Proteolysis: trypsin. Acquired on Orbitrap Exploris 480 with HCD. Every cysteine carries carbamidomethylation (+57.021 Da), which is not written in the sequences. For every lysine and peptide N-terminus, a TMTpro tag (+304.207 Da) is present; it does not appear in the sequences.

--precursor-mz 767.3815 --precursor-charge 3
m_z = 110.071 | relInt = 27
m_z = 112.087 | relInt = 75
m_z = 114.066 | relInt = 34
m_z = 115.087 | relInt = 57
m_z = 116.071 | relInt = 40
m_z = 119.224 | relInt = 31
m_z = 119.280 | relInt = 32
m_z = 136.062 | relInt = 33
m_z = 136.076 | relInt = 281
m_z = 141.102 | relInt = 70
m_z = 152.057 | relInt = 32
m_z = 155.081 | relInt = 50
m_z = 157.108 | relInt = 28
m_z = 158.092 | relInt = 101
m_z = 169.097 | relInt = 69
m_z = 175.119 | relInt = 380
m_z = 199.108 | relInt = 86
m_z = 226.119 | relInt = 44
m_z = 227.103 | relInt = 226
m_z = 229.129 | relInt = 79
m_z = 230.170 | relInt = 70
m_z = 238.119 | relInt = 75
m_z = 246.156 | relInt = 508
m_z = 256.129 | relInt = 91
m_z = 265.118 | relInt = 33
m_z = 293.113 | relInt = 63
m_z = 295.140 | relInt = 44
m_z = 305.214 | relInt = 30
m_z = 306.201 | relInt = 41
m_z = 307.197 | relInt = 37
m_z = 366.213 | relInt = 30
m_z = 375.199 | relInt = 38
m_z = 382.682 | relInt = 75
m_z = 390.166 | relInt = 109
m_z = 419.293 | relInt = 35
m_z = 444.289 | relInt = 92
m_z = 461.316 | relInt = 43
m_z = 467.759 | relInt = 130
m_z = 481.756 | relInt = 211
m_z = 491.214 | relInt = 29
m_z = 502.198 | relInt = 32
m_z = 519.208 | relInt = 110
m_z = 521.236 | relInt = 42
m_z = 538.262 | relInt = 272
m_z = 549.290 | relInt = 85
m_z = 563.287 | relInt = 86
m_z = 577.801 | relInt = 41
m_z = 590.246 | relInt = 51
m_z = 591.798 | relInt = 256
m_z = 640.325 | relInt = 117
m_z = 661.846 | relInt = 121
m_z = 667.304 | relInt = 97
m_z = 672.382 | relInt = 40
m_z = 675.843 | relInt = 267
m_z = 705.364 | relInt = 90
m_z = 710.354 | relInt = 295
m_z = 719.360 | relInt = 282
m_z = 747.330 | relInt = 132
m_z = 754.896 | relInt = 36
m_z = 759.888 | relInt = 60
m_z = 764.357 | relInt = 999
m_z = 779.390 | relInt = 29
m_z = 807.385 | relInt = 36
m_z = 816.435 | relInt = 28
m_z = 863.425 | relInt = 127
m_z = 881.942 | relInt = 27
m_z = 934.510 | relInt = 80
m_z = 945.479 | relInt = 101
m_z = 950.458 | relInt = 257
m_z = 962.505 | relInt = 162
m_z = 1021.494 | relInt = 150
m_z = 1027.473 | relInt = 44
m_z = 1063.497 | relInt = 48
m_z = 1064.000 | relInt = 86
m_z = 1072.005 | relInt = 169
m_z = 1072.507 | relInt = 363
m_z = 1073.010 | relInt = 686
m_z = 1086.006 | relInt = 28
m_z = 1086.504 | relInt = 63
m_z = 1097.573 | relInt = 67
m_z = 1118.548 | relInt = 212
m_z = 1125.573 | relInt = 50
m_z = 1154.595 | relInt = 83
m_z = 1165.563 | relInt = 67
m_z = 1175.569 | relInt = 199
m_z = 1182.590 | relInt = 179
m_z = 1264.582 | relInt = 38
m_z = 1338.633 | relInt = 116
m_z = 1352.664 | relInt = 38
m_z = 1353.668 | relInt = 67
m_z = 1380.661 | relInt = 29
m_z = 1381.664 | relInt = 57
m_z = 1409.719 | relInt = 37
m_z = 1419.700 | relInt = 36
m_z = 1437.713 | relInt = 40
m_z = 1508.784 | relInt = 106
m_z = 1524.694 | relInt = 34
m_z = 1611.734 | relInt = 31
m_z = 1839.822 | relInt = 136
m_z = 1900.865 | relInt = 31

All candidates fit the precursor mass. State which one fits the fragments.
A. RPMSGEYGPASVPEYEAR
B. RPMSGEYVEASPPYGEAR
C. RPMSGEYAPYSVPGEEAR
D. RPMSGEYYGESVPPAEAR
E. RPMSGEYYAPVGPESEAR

A, which is RPMSGEYGPASVPEYEAR.

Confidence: near certain
Identified fragments:
764.36: y(6)
246.16: y(2)
175.12: y(1)
710.35: b(11)-H2O++
719.36: b(11)++
136.08: Y immonium
538.26: y(4)
675.84: b(10)++
950.46: y(8)
591.80: b(8)++
227.10: int(PE)
1118.55: y(10)
481.76: b(6)++
1175.57: y(11)
1182.59: b(8)
962.51: b(6)
1021.49: y(9)
1839.82: y(17)
747.33: y(6)-NH3
863.43: y(7)
640.33: b(9)++
1338.63: y(12)
519.21: int(PEYE)
390.17: int(PEY)
158.09: y(1)-NH3
945.48: b(6)-NH3
667.30: y(5)
256.13: int(PAS)
199.11: int(PE-CO)
563.29: b(7)++
1154.60: a(8)
934.51: a(6)
229.13: y(2)-NH3
238.12: int(PAS-H2O)
112.09: R-NH3 immonium
382.68: y(6)++
141.10: int(PA-CO)
169.10: int(PA)
1097.57: a(7)
1165.56: b(8)-NH3
293.11: int(EY)
759.89: b(12)-H2O++
590.25: int(PEYEA)
1125.57: b(7)
155.08: int(GP)
226.12: int(GPA)
461.32: b(1)
521.24: y(4)-NH3
672.38: b(3)-NH3
1437.71: b(11)
375.20: y(3)
1409.72: a(11)
1419.70: b(11)-H2O
1524.69: y(14)
265.12: int(EY-CO)
502.20: int(PMSGE)
1611.73: y(15)
305.21: whole tag
816.44: b(5)-NH3
157.11: y(1)-H2O
881.94: b(14)++